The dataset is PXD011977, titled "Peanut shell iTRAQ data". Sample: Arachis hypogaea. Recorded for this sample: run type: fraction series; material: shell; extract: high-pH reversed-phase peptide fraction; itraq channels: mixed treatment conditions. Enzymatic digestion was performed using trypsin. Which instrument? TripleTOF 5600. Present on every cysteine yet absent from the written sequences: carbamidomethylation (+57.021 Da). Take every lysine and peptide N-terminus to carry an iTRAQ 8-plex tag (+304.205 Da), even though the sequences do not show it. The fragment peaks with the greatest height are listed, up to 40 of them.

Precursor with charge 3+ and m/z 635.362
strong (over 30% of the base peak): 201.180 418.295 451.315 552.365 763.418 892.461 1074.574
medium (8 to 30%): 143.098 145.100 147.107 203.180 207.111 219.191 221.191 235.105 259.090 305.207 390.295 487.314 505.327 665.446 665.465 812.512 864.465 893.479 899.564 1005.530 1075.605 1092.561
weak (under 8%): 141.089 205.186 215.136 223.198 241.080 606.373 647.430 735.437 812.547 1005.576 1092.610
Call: ISEEEISFLTK (99%)
Elemental formula: C72[13C]14H142N18[15N]2O27
Calculated monoisotopic mass: 1903.0764 Da
Cleavages seen: 9 of 10
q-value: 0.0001
Measured neutral mass: 1903.064 Da
Peak assignments:
- internal-SF-CO, 207.111
- internal-LT, 215.136
- internal-SF, 235.105
- internal-EE-H2O, 241.080
- internal-EE, 259.090
- a1, 390.295
- b1, 418.295
- y1, 451.315
- b2-H2O, 487.314
- b2, 505.327
- y2, 552.365
- a3, 606.373
- y3-H2O, 647.430
- y3, 665.446
- b4, 763.418
- y4, 812.512
- b5, 892.461
- y5, 899.564
- b6, 1005.530
- b7-H2O, 1074.574
- b7, 1092.561